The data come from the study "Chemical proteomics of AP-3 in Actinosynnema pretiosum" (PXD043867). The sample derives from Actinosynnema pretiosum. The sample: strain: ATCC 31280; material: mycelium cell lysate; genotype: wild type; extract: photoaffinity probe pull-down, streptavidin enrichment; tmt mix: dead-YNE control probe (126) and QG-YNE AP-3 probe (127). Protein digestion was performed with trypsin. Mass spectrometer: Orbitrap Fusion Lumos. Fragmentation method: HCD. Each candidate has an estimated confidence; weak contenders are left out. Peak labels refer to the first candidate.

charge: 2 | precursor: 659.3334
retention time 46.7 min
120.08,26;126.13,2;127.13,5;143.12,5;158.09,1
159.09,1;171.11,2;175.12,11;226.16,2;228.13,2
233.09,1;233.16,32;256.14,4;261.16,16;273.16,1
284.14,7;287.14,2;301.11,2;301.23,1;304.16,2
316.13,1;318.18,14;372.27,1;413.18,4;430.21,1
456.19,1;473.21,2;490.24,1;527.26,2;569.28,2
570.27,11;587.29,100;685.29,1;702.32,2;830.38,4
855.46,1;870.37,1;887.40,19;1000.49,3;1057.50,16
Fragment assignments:
175.12 → y1 +R
304.16 → y2 +E
490.24 → y3 +W
587.29 → y4 +P
702.32 → y5 +D
830.38 → y7 +GA
887.40 → y8 +G
1000.49 → y9 +L
1057.50 → y10 +G
261.16 → b2 +FL
318.18 → b3 +G
158.09 → y1-NH3
287.14 → y2-NH3
473.21 → y3-NH3
569.28 → y4-H2O
570.27 → y4-NH3
685.29 → y5-NH3
870.37 → y8-NH3
233.16 → a2
143.12 → LG-CO internal
171.11 → LG internal
228.13 → GLG internal
256.14 → PW-CO internal
284.14 → PW internal
301.11 → GGAD internal
316.13 → WE internal
413.18 → PWE internal
120.08 → Imm-F
159.09 → Imm-W
Possible sequences:
* FLGLGGADPWER (99%)
Chemical formula: C61H88N16O17; Monoisotopic mass: 1316.6513 Da; Backbone bonds with an ion: 9 of 11; Source protein: Biotin-dependent 3-methylcrotonyl-coenzyme A carboxylase alpha1 subunit (KCV87_24745, A0AA45L3R0); Position in protein: 465-476; Measured neutral mass: 1316.652 Da